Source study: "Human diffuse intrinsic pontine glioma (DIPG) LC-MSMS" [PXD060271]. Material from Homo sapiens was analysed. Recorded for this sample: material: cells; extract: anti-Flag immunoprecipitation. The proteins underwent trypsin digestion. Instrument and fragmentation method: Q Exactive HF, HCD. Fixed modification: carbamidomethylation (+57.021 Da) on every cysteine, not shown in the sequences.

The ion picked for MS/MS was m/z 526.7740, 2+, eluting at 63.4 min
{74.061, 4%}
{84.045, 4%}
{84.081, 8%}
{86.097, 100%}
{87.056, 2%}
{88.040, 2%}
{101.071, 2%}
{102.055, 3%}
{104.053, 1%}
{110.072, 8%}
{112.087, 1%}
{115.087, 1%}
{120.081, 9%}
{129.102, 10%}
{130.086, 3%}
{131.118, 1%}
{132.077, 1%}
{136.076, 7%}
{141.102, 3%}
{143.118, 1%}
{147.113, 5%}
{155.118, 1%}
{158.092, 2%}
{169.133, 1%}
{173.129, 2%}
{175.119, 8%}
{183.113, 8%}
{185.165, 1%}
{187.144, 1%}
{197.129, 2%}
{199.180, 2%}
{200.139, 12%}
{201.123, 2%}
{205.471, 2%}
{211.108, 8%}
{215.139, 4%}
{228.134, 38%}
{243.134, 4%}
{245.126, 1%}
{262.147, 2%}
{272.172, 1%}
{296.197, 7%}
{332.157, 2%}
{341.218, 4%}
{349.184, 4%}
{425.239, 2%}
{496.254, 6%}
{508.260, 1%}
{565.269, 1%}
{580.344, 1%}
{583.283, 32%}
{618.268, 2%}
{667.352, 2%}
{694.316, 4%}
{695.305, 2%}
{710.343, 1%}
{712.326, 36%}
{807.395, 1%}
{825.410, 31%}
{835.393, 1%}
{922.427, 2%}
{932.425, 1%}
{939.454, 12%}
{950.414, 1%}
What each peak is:
86.10,Imm-L/I
228.13,b2
712.33,y6
583.28,y5
825.41,y7
939.45,y8
200.14,a2
120.08,Imm-F
175.12,y1
211.11,b2-NH3
496.25,y4
84.05,Imm-E-H2O
215.14,int IE-CO
243.13,int IE
694.32,y6-H2O
341.22,b3
349.18,y3
102.06,Imm-E
87.06,Imm-N
922.43,y8-NH3
158.09,y1-NH3
695.31,y6-NH3
332.16,y3-NH3
245.13,y2-NH3
807.40,y7-H2O
565.27,y5-H2O
112.09,Imm-R-NH3
Interpretation: INIESFSSR
Confidence: high, 99%
Modified residues: none
Formula: C45H73N13O16
Calculated mass: 1051.5298 Da
Mass error: +3.4 ppm
Intensity explained: 76%
Backbone bonds with an ion: 7 of 8
From protein: Nucleolar protein 56 (NOP56, O00567)
Location: 262-270
Organism: Homo sapiens
Residues whose order the peaks leave open: none